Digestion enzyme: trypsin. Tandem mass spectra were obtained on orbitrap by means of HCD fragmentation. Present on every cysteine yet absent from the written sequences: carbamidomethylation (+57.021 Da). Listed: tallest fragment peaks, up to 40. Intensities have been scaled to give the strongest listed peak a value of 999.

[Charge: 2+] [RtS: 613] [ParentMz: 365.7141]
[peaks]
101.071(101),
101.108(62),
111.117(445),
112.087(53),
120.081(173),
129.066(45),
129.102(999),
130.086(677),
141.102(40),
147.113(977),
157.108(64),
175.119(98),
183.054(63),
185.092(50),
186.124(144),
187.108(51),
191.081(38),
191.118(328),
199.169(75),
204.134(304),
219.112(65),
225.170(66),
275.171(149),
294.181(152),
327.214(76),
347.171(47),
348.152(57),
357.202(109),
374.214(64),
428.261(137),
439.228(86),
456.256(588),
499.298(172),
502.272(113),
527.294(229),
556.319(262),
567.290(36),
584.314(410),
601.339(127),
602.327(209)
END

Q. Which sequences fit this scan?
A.
1. RLGEAGK - 95%

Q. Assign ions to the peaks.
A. 101.07 -> internal-AG-CO; 101.11 -> imm. K; 112.09 -> imm. R-NH3; 129.07 -> internal-AG; 129.10 -> y1-H2O; 130.09 -> y1-NH3; 147.11 -> y1; 186.12 -> y2-H2O; 187.11 -> y2-NH3; 204.13 -> y2; 275.17 -> y3; 327.21 -> b3; 357.20 -> precursor-NH3^2; 428.26 -> a4; 439.23 -> b4-NH3; 456.26 -> b4; 499.30 -> a5; 527.29 -> b5; 556.32 -> a6; 567.29 -> b6-NH3; 584.31 -> b6

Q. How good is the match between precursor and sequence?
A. Theoretical m/z 365.7139; mass error +0.4 ppm.

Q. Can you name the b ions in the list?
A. b3, b4, b5 and b6.

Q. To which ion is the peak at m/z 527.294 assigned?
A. m/z: 527.294 | Ion: b5 | Description: the first 5 residues (RLGEA), charge 1+

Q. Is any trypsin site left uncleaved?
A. 1; cleavage was missed after R1.